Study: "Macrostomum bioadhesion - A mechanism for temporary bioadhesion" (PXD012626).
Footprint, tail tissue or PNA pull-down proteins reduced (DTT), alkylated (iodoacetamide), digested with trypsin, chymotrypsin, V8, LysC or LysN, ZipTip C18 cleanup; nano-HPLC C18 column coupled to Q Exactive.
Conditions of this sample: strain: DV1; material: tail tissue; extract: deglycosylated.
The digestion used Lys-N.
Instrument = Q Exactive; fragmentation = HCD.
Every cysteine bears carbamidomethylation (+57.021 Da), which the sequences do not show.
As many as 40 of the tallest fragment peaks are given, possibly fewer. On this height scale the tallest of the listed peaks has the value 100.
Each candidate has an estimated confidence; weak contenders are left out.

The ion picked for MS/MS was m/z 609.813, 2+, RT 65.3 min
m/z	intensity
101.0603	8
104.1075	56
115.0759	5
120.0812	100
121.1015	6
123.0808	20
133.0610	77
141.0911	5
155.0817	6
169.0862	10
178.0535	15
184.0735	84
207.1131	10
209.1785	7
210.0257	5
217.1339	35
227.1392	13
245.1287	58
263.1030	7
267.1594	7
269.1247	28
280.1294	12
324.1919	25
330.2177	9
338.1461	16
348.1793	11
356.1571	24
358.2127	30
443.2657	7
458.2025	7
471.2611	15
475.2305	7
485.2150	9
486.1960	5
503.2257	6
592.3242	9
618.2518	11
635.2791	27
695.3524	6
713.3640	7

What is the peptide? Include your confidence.
(ac)-ALPFLPGNSFN
Estimated probability: 99%

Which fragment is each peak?
- Imm-F, 120.0812
- y1, 133.0610
- b2, 227.1392
- y2-NH3, 263.1030
- internal PGN, 269.1247
- y2, 280.1294
- b3, 324.1919
- internal PGNS, 356.1571
- internal LPF, 358.2127
- a4, 443.2657
- b4, 471.2611
- internal PGNSF, 503.2257
- y6-NH3, 618.2518
- y6, 635.2791

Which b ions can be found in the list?
b2, b3 and b4.